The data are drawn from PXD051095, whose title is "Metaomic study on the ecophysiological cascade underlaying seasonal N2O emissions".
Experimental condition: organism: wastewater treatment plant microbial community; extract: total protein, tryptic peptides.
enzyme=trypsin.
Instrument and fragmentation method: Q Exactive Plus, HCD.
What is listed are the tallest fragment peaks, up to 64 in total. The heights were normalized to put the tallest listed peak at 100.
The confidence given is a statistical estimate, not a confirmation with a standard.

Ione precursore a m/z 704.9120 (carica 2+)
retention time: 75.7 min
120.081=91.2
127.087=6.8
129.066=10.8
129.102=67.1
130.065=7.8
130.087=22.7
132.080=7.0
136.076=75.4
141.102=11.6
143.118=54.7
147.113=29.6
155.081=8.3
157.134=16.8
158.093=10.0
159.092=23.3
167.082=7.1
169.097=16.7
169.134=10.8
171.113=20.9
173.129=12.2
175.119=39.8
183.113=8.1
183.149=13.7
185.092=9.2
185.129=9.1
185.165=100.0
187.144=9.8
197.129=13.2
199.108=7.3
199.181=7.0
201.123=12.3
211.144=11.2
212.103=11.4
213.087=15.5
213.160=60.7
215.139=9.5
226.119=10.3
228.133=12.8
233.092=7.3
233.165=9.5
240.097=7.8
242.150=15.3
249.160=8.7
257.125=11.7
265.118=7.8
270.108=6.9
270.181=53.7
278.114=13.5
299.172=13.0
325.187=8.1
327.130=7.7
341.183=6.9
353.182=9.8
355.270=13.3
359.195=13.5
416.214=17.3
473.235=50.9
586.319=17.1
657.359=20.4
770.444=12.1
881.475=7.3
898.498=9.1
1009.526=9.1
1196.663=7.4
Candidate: VLGIQQIAIGGPDK - 0.99
Monoisotopic mass: 1407.8086 Da | Matched intensity: 47% | Backbone bonds with an ion: 10 of 13 | Observed mass: 1407.809 Da | Order not shown by the fragments: V1-L2, I4-Q5, P12-D13
Ions assigned:
mz,ion
129.102,y1-H2O+
130.087,y1-NH3+
147.113,y1+
185.165,a2+
212.103,int(GGP)
213.160,b2+
228.133,int(IGG)
242.150,int(AIG)
270.108,int(GPD)
270.181,b3+
299.172,int(GIQ)
325.187,int(IGGP)
327.130,int(GGPD)
341.183,y3-H2O+
359.195,y3+
416.214,y4+
473.235,y5+
586.319,y6+
657.359,y7+
770.444,y8+
881.475,y9-NH3+
898.498,y9+
1009.526,y10-NH3+
1196.663,y12+